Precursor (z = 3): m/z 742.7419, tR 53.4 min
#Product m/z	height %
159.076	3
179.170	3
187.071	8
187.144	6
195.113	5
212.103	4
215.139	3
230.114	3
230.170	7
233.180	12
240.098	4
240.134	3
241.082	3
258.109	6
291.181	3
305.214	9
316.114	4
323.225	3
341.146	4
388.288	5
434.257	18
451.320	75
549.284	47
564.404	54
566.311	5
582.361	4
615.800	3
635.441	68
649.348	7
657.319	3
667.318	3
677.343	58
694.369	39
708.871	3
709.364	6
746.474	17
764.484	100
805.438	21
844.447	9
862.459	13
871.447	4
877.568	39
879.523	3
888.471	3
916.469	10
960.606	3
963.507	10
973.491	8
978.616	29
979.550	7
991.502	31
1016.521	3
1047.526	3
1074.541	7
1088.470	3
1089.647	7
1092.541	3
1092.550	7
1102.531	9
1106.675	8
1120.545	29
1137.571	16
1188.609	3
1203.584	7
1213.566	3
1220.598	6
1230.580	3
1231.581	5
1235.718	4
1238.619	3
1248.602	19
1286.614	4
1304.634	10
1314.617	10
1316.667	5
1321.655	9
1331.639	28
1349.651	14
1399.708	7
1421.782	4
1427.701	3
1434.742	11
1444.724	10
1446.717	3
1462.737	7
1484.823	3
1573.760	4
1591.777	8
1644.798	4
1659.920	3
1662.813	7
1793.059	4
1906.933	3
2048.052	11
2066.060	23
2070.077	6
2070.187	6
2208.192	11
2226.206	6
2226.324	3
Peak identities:
451.320	y(1) +K(tmtpro)
564.404	y(2) +L
635.441	y(3) +A
764.484	y(4) +E
877.568	y(5) +I
978.616	y(6) +T
1106.675	y(7) +Q
1235.718	y(8) +E
1421.782	y(10) +GE
805.438	b(4)
862.459	b(5) +G
991.502	b(6) +E
1120.545	b(7) +E
1248.602	b(8) +Q
1349.651	b(9) +T
1462.737	b(10) +I
1591.777	b(11) +E
1662.813	b(12) +A
746.474	y(4)-H2O
960.606	y(6)-H2O
1089.647	y(7)-NH3
844.447	b(5)-H2O
973.491	b(6)-H2O
1102.531	b(7)-H2O
1231.581	b(8)-NH3
615.800	b(8)-H2O 2+
1331.639	b(9)-H2O
1444.724	b(10)-H2O
1573.760	b(11)-H2O
1644.798	b(12)-H2O
963.507	a(6)
1092.550	a(7)
1321.655	a(9)
1434.742	a(10)
2226.206	precursor
159.076	internal GE-CO
187.071	internal GE
187.144	internal TI-CO
212.103	internal QT-H2O
215.139	internal TI
230.114	internal QT
240.098	internal EQ-H2O
258.109	internal EQ
316.114	internal GEE
305.214	intact tag
First choice: EDQK(tmtpro)GEEQTIEALK(tmtpro) 0.65 / EQDK(tmtpro)GEEQTIEALK(tmtpro) 0.35
The order of two neighbouring residues is in doubt.
Observed mass: 2225.204 Da

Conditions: Sample origin: Rattus norvegicus. The sample: material: hippocampus; time: young adult (8 weeks old at start); tmt mix: ethanol gavage and water gavage rats; fraction: 11. The peptides come from proteins digested with trypsin. The mass spectrometer was Q Exactive HF.